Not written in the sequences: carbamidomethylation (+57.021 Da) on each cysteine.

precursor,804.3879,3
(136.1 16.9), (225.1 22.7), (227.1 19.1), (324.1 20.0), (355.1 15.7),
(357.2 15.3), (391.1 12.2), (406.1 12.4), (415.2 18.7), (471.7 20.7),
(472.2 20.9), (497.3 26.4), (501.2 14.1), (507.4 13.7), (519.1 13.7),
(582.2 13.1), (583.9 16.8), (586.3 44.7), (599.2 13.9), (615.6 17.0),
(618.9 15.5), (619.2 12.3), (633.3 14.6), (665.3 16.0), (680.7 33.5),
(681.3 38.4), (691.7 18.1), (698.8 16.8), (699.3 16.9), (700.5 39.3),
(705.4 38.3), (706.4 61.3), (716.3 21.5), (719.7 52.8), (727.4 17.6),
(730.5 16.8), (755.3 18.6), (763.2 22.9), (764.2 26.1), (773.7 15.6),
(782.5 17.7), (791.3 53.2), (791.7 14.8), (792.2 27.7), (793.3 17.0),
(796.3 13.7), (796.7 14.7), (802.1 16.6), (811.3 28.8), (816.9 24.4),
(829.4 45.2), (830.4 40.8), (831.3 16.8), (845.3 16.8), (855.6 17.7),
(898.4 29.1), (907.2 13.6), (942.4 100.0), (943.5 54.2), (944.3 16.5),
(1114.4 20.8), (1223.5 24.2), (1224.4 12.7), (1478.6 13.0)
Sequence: SHECNYPPEIQNLPVCTKPK
Certainty: 0.90
PTMs: only the fixed ones; Chemical formula: C104H163N29O33S2; Calculated mass: 2410.1410 Da; Mass error: +0.4 ppm; Intensity explained: 30%; Bond coverage: 6 of 19; Organism: Trichodesmium erythraeum; Measured neutral mass: 2410.142 Da; Stretches of unproven order: S1-H2, E3-Y6, P7-E9, I10-N12, P14-V15, C16-K20
Peaks accounted for:
(136.1 16.9) <Imm-Y>, (225.1 22.7) <b2>, (227.1 19.1) <y2-NH3>, (324.1 20.0) <unassigned>, (355.1 15.7) <y3-NH3>,
(357.2 15.3) <unassigned>, (391.1 12.2) <unassigned>, (406.1 12.4) <unassigned>, (415.2 18.7) <y7²⁺>, (471.7 20.7) <unassigned>,
(472.2 20.9) <unassigned>, (497.3 26.4) <unassigned>, (501.2 14.1) <unassigned>, (507.4 13.7) <unassigned>, (519.1 13.7) <unassigned>,
(582.2 13.1) <unassigned>, (583.9 16.8) <y10-H2O²⁺>, (586.3 44.7) <unassigned>, (599.2 13.9) <unassigned>, (615.6 17.0) <unassigned>,
(618.9 15.5) <unassigned>, (619.2 12.3) <unassigned>, (633.3 14.6) <y5>, (665.3 16.0) <unassigned>, (680.7 33.5) <unassigned>,
(681.3 38.4) <unassigned>, (691.7 18.1) <unassigned>, (698.8 16.8) <unassigned>, (699.3 16.9) <unassigned>, (700.5 39.3) <unassigned>,
(705.4 38.3) <unassigned>, (706.4 61.3) <unassigned>, (716.3 21.5) <unassigned>, (719.7 52.8) <unassigned>, (727.4 17.6) <unassigned>,
(730.5 16.8) <unassigned>, (755.3 18.6) <unassigned>, (763.2 22.9) <a6>, (764.2 26.1) <unassigned>, (773.7 15.6) <unassigned>,
(782.5 17.7) <unassigned>, (791.3 53.2) <b6>, (791.7 14.8) <b13²⁺>, (792.2 27.7) <unassigned>, (793.3 17.0) <unassigned>,
(796.3 13.7) <unassigned>, (796.7 14.7) <unassigned>, (802.1 16.6) <y14-H2O²⁺>, (811.3 28.8) <unassigned>, (816.9 24.4) <unassigned>,
(829.4 45.2) <y7>, (830.4 40.8) <unassigned>, (831.3 16.8) <unassigned>, (845.3 16.8) <unassigned>, (855.6 17.7) <unassigned>,
(898.4 29.1) <unassigned>, (907.2 13.6) <unassigned>, (942.4 100.0) <y8>, (943.5 54.2) <y8+i>, (944.3 16.5) <unassigned>,
(1114.4 20.8) <b9>, (1223.5 24.2) <unassigned>, (1224.4 12.7) <unassigned>, (1478.6 13.0) <unassigned>

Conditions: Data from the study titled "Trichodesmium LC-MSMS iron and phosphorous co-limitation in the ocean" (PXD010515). The biological source of the sample is Trichodesmium erythraeum IMS101. Protein digestion was performed with trypsin. Data were collected on Orbitrap Fusion. The fragment scans are low resolution (about ±0.5 m/z).